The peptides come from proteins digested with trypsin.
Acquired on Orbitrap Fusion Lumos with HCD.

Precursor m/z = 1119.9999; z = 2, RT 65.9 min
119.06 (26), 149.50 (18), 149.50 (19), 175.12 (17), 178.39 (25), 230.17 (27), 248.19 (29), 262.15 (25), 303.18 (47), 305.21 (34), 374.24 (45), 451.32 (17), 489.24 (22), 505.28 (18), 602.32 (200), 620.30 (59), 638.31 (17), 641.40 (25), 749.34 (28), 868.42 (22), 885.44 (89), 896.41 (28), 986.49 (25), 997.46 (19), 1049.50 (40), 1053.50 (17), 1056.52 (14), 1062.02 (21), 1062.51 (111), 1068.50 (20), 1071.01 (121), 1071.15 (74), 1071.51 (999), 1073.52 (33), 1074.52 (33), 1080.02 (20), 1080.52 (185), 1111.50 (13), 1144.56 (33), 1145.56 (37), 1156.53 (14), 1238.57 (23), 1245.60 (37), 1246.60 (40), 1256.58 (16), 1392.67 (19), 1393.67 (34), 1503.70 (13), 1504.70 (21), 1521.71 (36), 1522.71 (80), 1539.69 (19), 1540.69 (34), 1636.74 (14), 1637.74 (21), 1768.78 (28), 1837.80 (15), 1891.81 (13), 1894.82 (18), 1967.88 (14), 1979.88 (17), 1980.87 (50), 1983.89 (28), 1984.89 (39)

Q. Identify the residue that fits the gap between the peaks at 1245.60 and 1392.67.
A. Gap 147.07: phenylalanine (F), residue mass 147.07.

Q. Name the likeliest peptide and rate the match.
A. [TMTpro]-S[Phospho]MDEFTASTPADLGEAGR
Chance of being right: 99%

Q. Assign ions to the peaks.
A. 175.12 [y1], 303.18 [y3], 305.21 [whole tag], 489.24 [y5], 505.28 [b2-H3PO4], 602.32 [y6], 620.30 [b3-H3PO4], 749.34 [b4-H3PO4], 868.42 [y9-NH3], 885.44 [y9], 896.41 [b5-H3PO4], 986.49 [y10], 997.46 [b6-H3PO4], 1068.50 [b7-H3PO4], 1071.01 [parent-H3PO4^2], 1073.52 [y11], 1074.52 [y11+i], 1144.56 [y12], 1145.56 [y12+i], 1245.60 [y13], 1246.60 [y13+i], 1256.58 [b9-H3PO4], 1392.67 [y14], 1503.70 [y15-H2O], 1504.70 [y15-H2O+i], 1521.71 [y15], 1539.69 [b12-H3PO4], 1540.69 [b12-H3PO4+i], 1636.74 [y16], 1637.74 [y16+i]

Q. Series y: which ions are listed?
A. y1, y3, y5, y6, y9, y10, y11, y12, y13, y14, y15 and y16.

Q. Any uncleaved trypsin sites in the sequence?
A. None present.